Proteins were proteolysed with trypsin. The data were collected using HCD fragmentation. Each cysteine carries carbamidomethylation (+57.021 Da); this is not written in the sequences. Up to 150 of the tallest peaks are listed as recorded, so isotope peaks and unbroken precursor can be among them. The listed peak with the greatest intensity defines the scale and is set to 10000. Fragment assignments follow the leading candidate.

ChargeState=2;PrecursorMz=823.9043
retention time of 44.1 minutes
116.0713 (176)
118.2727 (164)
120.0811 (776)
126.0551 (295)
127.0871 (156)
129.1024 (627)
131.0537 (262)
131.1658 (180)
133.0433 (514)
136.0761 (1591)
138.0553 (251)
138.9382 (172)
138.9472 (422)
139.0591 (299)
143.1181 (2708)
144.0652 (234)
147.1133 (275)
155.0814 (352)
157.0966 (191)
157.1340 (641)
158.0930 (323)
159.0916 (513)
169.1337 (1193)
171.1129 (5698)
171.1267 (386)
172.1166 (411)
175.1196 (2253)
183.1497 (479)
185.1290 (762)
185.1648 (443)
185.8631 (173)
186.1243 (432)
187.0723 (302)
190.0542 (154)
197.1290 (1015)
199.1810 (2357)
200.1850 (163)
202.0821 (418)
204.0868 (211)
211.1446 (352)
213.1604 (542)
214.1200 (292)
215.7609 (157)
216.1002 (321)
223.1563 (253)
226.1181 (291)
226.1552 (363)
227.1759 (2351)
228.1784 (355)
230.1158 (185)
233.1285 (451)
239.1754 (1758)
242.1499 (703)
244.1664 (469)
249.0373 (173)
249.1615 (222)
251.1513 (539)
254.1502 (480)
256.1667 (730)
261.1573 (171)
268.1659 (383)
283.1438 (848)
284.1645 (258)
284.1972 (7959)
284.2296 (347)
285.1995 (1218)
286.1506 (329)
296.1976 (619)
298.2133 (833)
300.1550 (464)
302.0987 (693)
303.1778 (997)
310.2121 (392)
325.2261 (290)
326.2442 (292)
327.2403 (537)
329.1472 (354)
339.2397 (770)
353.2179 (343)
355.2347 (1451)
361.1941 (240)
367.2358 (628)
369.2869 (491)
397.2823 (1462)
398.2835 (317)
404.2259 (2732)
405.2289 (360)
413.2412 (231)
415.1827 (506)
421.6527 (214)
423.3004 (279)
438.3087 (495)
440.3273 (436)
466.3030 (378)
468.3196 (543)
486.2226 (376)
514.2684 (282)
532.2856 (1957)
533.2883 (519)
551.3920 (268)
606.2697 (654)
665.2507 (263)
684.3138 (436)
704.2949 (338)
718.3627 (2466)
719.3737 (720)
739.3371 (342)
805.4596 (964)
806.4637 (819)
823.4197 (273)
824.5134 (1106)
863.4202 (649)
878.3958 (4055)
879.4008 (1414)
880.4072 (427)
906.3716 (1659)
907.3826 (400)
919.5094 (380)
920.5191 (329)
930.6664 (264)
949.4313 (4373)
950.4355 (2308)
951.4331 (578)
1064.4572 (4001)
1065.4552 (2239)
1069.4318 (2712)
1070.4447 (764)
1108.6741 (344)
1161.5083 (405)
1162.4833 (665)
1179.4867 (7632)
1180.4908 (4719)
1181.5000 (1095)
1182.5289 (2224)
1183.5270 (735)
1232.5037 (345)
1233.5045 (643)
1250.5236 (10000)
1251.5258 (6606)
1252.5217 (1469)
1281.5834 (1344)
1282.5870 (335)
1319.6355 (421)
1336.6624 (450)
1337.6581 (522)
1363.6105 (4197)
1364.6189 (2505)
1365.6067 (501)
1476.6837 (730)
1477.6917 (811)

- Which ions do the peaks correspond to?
  175.1196 [y1]; 303.1778 [y2]; 404.2259 [y3]; 532.2856 [y4]; 718.3627 [y5]; 878.3958 [y6]; 949.4313 [y7]; 1064.4572 [y8]; 1179.4867 [y9]; 1250.5236 [y10]; 1363.6105 [y11]; 1476.6837 [y12]; 171.1129 [b2]; 284.1972 [b3]; 397.2823 [b4]; 468.3196 [b5]; 158.0930 [y1-NH3]; 286.1506 [y2-NH3]; 514.2684 [y4-H2O]; 1232.5037 [y10-H2O]; 1233.5045 [y10-NH3]; 143.1181 [a2]; 369.2869 [a4]; 440.3273 [a5]; 157.1340 [internal LA-CO]; 185.1290 [internal LA]; 185.1648 [internal VI-CO]; 187.0723 [internal AD]; 199.1810 [internal IL-CO]; 213.1604 [internal VI]; 227.1759 [internal IL]; 230.1158 [internal QT]; 298.2133 [internal ILA]; 300.1550 [internal LAD]; 302.0987 [internal ADD]; 326.2442 [internal VIL]; 413.2412 [internal ILAD]; 415.1827 [internal LADD]; 133.0433 [imm C(cam)]; 159.0916 [imm W]; 172.1166 [b2 isotope]; 200.1850 [internal IL-CO isotope]; 228.1784 [internal IL isotope]; 285.1995 [b3 isotope]; 398.2835 [b4 isotope]; 405.2289 [y3 isotope]; 533.2883 [y4 isotope]; 879.4008 [y6 isotope]; 880.4072 [y6 2nd isotope]; 950.4355 [y7 isotope]; 951.4331 [y7 2nd isotope]; 1065.4552 [y8 isotope]; 1180.4908 [y9 isotope]; 1181.5000 [y9 2nd isotope]; 1251.5258 [y10 isotope]; 1252.5217 [y10 2nd isotope]; 1364.6189 [y11 isotope]; 1477.6917 [y12 isotope]

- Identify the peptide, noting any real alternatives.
  AVILADDACWQTQR
Certainty: 0.99
Other possibilities: none in contention

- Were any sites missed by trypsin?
  Zero missed sites.

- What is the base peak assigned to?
  m/z 1250.5236: y10, the last 10 residues (ADDACWQTQR), charge 1+.